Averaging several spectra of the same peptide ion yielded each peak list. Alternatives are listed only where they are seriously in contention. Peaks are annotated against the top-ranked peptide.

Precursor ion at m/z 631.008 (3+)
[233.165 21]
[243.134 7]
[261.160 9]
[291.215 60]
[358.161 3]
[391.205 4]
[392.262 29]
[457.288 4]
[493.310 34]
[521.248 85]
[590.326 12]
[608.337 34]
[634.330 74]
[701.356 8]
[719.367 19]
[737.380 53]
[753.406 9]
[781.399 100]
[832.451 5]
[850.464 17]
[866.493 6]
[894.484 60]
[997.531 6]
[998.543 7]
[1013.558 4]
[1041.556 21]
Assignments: y1 (291.215) | y2 (392.262) | y3 (493.310) | y4 (608.337) | y5 (737.380) | y6 (850.464) | y7 (997.531) | b3 (521.248) | b4 (634.330) | b5 (781.399) | b6 (894.484) | b7 (1041.556) | y4-H2O (590.326) | y5-H2O (719.367) | y6-H2O (832.451) | a5 (753.406) | a6 (866.493) | a7 (1013.558) | int(IF-CO) (233.165) | int(IE) (243.134) | int(IF) (261.160) | int(IED) (358.161) | y7 13C (998.543)
Top candidate: (itraq4)-FNDIFLFIEDTTK(itraq4)
Confidence: 0.99
Modified residues: an iTRAQ 4-plex tag on the N-terminus and an iTRAQ 4-plex tag on K13
Elemental formula: C84[13C]6H135N17[15N]2O25
Calculated mass: 1890.0019 Da
Share of listed intensity explained: 98%
Protein match: Uncharacterized protein PF3D7_1446700 (PF14_0444, Q8IL06)
Taxon: Plasmodium falciparum

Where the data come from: Source species: Plasmodium falciparum. Peptides were fragmented with HCD.